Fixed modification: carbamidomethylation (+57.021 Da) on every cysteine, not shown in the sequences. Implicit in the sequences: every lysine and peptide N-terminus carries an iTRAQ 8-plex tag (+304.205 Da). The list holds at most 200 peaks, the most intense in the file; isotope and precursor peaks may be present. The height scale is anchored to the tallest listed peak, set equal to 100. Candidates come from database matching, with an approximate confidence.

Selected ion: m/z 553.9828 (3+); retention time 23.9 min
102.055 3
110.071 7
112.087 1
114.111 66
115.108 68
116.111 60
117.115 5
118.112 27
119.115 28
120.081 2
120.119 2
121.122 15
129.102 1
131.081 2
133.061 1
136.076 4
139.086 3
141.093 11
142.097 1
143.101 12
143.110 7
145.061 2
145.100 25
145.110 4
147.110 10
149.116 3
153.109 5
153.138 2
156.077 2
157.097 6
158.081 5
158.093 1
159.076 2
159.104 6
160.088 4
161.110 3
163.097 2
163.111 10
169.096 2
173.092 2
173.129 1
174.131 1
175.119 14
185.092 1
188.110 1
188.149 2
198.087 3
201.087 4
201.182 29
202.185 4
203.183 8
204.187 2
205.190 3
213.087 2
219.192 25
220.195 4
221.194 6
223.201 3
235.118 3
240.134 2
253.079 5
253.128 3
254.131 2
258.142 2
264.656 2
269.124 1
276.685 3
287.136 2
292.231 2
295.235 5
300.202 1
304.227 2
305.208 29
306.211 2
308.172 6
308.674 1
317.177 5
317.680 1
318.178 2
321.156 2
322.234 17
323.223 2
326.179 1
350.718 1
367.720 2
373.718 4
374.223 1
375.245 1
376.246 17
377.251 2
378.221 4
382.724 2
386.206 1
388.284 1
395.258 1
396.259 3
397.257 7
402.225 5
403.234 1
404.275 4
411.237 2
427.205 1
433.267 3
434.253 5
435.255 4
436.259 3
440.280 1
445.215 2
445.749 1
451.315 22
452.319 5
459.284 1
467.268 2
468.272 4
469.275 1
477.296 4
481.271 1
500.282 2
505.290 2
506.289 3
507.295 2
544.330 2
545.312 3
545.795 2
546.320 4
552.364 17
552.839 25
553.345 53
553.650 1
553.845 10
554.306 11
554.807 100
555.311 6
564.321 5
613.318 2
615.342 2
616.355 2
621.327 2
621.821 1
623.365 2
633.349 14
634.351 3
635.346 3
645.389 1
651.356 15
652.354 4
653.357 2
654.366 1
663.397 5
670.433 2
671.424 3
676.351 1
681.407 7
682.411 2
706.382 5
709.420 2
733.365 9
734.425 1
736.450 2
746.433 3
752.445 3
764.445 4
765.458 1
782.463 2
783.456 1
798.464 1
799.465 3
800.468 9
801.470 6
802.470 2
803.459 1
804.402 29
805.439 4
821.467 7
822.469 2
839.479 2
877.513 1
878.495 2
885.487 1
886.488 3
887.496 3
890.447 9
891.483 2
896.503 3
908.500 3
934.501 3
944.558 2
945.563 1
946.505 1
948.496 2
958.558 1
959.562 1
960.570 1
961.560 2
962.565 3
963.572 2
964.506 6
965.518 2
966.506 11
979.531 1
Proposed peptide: ATSSLGSAETK 0.99
Modified residues: only the fixed ones
Monoisotopic mass: 1658.9300 Da
Error: -2.1 ppm
Explained intensity: 36%
Bonds covered: 10 of 10
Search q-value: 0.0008
Protein match: Projectin (C7M84_009915, A0A423T5K0)
Precursor neutral mass: 1658.927 Da
Order not fixed by the main ion series: none
Fragment assignments: tag reporter (115.108); tag reporter (114.111); tag reporter (116.111); tag reporter (119.115); tag reporter (118.112); y_1 (451.315); b_1 (376.246); y_2 (552.364); tag reporter (121.122); b_4 (651.356); b_4-H2O (633.349); y_3 (681.407); b_6 (821.467); y_1 iso1 (452.319); b_3 (564.321); tag reporter (117.115); y_3-H2O (663.397); b_5 (764.445); b_3-H2O (546.320); b_2 (477.296); b_4 iso1 (652.354); b_4-H2O iso1 (634.351); b_7 (908.500); b_5-H2O (746.433); y_6 (896.503); imm(E) (102.055); y_4 (752.445); y_2++ (276.685); y_5-H2O++ (411.237); b_6 iso1 (822.469); y_7++ (505.290); y_3 iso1 (682.411); a_4 (623.365); b_4 iso2 (653.357); y_6-H2O (878.495); int(SLG) (258.142); int(SLG-H2O) (240.134); y_5 (839.479); y_4-H2O++ (367.720); tag reporter (120.119); a_5 (736.450); b_1 iso1 (377.251); b_8 (979.531); b_4 iso3 (654.366); y_4-H2O (734.425); b_2-H2O (459.284); b_6-H2O (803.459)

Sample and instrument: The origin of the sample is Penaeus vannamei. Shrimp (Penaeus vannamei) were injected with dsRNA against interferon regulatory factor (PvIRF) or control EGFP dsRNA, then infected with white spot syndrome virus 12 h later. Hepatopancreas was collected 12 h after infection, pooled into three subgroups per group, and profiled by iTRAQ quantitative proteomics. Proteolytic enzyme: trypsin. Instrument: Q Exactive HF.